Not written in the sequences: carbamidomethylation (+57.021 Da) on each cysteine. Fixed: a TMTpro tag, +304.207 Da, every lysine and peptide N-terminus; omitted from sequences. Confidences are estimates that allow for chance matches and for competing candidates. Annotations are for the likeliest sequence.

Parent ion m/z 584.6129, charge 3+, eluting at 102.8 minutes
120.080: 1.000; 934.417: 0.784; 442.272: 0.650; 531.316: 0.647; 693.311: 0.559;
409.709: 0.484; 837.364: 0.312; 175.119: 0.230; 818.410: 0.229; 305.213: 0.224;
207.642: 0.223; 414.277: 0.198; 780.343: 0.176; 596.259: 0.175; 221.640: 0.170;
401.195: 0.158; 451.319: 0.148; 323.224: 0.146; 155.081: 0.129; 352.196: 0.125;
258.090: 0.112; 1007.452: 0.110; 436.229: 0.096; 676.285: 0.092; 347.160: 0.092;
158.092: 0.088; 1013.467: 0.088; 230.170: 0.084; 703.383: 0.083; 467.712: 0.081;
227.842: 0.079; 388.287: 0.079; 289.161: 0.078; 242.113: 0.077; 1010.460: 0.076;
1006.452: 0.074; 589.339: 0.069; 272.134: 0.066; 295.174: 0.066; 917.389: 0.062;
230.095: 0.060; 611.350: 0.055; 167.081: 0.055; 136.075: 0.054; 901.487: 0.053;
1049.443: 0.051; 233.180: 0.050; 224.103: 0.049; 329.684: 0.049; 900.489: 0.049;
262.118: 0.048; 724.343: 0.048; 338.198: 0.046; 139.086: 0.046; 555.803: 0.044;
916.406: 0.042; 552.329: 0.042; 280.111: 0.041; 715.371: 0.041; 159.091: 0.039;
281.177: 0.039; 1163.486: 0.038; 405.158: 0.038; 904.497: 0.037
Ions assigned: y1 +R (175.119), y2 +N (289.161), y3 +F (436.229), y4 +C (596.259), y5 +P (693.311), y5++ (347.160), y6 +S (780.343), y7 +G (837.364), y8 +P (934.417), y8++ (467.712), y9 +D (1049.443), y10 +N (1163.486), b1 +H (442.272), b1++ (221.640), b2 +F (589.339), b2++ (295.174), b3 +N (703.383), b3++ (352.196), b4 +D (818.410), b4++ (409.709), y1-NH3 (158.092), y2-NH3 (272.134), y5-NH3 (676.285), y8-H2O (916.406), y8-NH3 (917.389), b4-NH3++ (401.195), a1 (414.277), PG internal (155.081), PGS-H2O internal (224.103), PC-CO internal (230.095), PGS internal (242.113), PC internal (258.090), FN internal (262.118), PCF internal (405.158), immonium F (120.080), intact tag (305.213)
Call: HFNDPGSPCFNR
Match probability: 99%
PTMs: only the fixed ones
Molecular formula: C70[13C]7H111N21[15N]2O22S
Precursor mass error: -0.1 ppm
Protein match: E3 ubiquitin-protein ligase RNF14 (RNF14, Q9UBS8)
Neutral mass: 1750.817 Da
Stretches of unproven order: none

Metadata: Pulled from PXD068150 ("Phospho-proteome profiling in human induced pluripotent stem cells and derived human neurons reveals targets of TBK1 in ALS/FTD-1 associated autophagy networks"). This one is from Homo sapiens. Recorded for this sample: method: TMTpro 18-plex, Orbitrap HCD MS2. Peptides were generated by digestion with trypsin. Fragmentation: HCD.